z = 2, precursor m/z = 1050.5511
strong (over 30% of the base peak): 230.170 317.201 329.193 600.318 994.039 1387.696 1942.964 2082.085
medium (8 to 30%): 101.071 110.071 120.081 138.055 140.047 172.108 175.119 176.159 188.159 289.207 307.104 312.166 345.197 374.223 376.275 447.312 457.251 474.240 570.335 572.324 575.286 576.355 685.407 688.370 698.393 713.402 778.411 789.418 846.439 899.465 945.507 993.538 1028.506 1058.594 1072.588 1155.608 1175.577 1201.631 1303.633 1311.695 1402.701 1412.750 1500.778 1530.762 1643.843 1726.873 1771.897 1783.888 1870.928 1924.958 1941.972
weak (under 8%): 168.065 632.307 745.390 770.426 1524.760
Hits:
  [TMT6plex]-SGPEIGEEFQVQLQPGR - firm, 99%
Modified residues: a TMT 6/10/11-plex tag on the N-terminus
Formula: C89[13C]4H147N24[15N]O30
Precursor mass error: +1.2 ppm
Matched intensity: 53%
Neutral mass: 2099.088 Da
Specificity: one end was not made by the enzyme
Peak assignments:
imm Q	101.071
imm F	120.081
y_1	175.119
whole tag	230.170
a_1	289.207
y_3-NH3	312.166
b_1	317.201
y_3	329.193
b_2	374.223
y_4	457.251
y_5	570.335
a_4	572.324
b_4	600.318
a_5	685.407
y_6	698.393
b_5	713.402
b_6	770.426
b_7	899.465
b_8	1028.506
y_9	1072.588
b_9	1175.577
y_10	1201.631
b_10	1303.633
y_12	1387.696
b_11	1402.701
y_13	1500.778
b_12	1530.762
b_13	1643.843
y_15	1726.873
b_14	1771.897
y_16	1783.888

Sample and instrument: Sample origin: Nematostella vectensis. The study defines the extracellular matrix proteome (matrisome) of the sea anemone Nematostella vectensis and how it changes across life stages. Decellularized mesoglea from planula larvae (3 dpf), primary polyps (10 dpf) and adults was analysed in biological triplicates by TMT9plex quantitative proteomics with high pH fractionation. Sample details: material: decellularized mesoglea (extracellular matrix). Proteins were proteolysed with trypsin. Measurements were performed with Q Exactive as the instrument.